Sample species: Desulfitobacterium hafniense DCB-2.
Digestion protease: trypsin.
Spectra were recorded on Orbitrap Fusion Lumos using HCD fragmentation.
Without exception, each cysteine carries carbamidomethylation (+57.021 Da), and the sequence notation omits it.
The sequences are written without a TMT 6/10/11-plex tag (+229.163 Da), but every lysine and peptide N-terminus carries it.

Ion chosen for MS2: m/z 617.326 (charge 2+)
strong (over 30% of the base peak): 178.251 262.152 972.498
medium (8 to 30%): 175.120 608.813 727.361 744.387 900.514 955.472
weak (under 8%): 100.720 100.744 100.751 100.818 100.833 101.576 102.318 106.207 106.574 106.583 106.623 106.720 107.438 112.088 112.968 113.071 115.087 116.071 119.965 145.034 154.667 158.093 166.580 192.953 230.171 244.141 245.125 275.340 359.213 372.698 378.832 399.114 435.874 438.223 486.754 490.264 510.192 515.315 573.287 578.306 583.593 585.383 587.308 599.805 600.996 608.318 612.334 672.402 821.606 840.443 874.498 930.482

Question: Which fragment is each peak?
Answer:
ion	m/z
y1	175.120
y2	262.152
y4	490.264
y7^2	438.223
b1	359.213
b2	515.315
b4	744.387
b4^2	372.698
b6	972.498
b6^2	486.754
y1-NH3	158.093
y2-H2O	244.141
y2-NH3	245.125
b3-NH3	612.334
b4-NH3	727.361
b5-NH3	840.443
b6-NH3	955.472
p-H2O^2	608.318
p-NH3^2	608.813
imm R-NH3	112.088
cleaved tag	230.171

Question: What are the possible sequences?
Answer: ERNDLDSR
Assignment confidence: very likely

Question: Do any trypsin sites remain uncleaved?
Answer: 1, on the C-terminal side of R2.

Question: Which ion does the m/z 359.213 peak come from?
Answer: m/z 359.213: b1, the first residue (E), charge 1+.

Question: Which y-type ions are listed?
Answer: y1, y2, y4 and y7.

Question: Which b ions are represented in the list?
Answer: b1, b2, b4 and b6.